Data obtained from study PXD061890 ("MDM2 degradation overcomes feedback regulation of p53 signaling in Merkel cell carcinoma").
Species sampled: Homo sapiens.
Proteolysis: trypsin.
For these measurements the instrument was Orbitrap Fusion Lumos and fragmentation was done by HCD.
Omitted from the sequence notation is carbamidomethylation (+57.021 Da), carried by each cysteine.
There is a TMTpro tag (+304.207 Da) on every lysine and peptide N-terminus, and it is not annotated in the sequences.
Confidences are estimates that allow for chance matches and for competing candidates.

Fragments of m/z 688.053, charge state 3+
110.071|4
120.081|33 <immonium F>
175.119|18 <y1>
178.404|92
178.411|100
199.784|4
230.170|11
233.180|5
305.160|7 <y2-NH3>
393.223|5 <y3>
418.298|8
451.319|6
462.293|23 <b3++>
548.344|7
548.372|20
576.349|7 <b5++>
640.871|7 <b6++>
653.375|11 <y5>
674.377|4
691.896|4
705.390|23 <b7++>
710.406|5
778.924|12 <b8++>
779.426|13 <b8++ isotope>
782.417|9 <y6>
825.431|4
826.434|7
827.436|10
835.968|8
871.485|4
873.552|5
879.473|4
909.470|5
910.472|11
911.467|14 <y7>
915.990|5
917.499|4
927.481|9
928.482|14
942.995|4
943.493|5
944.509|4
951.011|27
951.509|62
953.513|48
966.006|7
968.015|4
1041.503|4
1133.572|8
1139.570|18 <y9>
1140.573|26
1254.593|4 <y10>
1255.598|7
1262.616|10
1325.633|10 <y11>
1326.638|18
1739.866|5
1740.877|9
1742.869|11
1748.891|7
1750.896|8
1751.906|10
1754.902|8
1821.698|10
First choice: KADVEEEFLAFR
Probability correct: 0.99
Other possibilities: n/a
Modified residues: only the fixed ones
Elemental formula: C82[13C]14H150N18[15N]4O27
Calculated monoisotopic mass: 2061.1392 Da
Explained intensity: 24%
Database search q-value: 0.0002
Protein match: Proliferation marker protein Ki-67 (MKI67, P46013)
Residues: 1883-1894
Taxon: Homo sapiens